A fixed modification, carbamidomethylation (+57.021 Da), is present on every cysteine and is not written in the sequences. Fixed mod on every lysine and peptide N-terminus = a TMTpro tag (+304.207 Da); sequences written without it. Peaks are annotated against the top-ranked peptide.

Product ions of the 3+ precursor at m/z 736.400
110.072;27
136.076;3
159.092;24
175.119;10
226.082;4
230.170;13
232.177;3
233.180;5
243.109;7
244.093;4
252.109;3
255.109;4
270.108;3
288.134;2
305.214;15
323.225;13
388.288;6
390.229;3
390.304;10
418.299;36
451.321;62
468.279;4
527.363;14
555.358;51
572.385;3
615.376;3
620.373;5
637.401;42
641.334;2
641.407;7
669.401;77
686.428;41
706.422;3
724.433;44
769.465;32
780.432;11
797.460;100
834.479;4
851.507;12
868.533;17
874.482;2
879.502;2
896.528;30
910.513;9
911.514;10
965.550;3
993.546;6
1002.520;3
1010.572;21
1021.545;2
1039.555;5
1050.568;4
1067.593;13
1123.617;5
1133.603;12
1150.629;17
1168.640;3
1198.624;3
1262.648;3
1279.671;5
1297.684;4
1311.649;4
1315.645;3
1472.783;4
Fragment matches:
mz,ion
110.072,imm. H
159.092,imm. W
243.109,internal-NQ
252.109,internal-HN
305.214,whole tag
390.229,b4-H2O 2+
390.304,a1
418.299,b1
451.321,y1
527.363,a2
555.358,b2
620.373,y2-NH3
637.401,y2
641.407,a3
669.401,b3
706.422,y3-H2O
724.433,y3
769.465,a4
780.432,b4-NH3
797.460,b4
868.533,a5
879.502,b5-NH3
896.528,b5
910.513,y4
911.514,y4 iso1
993.546,b6-NH3
1010.572,b6
1021.545,y5-H2O
1039.555,y5
1050.568,b7-NH3
1067.593,b7
1150.629,b8-H2O
1168.640,b8
1279.671,b9-H2O
1297.684,b9
Putative IDs:
1. LHNQVNGTEWSWK - 0.99
Modifications: only the fixed ones | Chemical formula: C88[13C]14H153N23[15N]4O27 | Explained intensity: 80% | Cleavages seen: 12 of 12 | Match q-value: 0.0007 | Taxon: Homo sapiens | Observed mass: 2206.178 Da | Order not shown by the fragments: none

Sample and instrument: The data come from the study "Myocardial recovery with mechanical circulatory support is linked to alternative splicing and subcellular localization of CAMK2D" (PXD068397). Species sampled: Homo sapiens. The protease here was trypsin. Run on Q Exactive HF-X. These are deconvoluted peaks, so an ion of higher charge, the precursor included, can appear at its 1+ m/z.